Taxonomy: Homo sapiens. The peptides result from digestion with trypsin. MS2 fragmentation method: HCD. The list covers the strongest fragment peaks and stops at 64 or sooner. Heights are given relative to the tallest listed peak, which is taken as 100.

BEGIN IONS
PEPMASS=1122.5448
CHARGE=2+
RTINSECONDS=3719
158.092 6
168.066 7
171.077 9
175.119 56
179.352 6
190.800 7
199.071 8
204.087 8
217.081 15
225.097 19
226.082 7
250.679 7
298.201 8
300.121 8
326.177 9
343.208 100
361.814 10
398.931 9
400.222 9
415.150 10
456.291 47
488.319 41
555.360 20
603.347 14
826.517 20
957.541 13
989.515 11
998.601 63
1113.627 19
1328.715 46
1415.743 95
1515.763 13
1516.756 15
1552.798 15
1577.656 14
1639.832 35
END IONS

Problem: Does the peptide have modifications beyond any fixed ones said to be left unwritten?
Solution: No reportable modification.

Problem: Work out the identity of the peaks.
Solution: 158.092 [y1-17] | 175.119 [y1] | 199.071 [b2-18] | 217.081 [b2] | 225.097 [int. SH] | 343.208 [y3] | 415.150 [b4-18] | 456.291 [y4] | 555.360 [y5] | 826.517 [y8] | 998.601 [y10] | 1113.627 [y11] | 1328.715 [y13] | 1415.743 [y14] | 1552.798 [y15] | 1639.832 [y16]

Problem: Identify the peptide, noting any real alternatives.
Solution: SEESTASHSSQDATGTIVLPAR - 99%